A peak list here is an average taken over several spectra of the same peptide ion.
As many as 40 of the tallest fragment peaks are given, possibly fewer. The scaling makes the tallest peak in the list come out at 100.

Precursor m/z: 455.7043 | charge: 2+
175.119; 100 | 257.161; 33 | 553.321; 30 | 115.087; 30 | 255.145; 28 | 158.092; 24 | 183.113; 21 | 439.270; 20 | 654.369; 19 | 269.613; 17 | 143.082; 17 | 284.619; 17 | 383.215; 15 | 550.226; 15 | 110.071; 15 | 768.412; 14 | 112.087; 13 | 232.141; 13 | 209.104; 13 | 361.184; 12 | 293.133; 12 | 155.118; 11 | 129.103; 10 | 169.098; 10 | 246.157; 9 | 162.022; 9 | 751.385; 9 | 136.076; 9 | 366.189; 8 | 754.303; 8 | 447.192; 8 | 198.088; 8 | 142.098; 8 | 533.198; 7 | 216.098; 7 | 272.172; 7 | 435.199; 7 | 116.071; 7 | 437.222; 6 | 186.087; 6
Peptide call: RYDDEGR [high, 99%]
Molecular formula: C36H55N13O15
Calculated mass: 909.3941 Da
Matched intensity: 34%
Bond coverage: 5 of 6
From protein: Acyl-coenzyme A dehydrogenase (fadE, Q47146)
Residues: 627-633
Protein's organism: Escherichia coli
Fragment assignments: Imm-R-NH3 = 112.09, Imm-Y = 136.08, y1-NH3 = 158.09, y1 = 175.12, y2 = 232.14, y3 = 361.18, b3 = 435.20, precursor-NH3(2+) = 447.19, b4-NH3 = 533.20, b4 = 550.23, y6 = 754.30

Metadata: The sample material stems from Escherichia coli. The peptide ions were fragmented by HCD.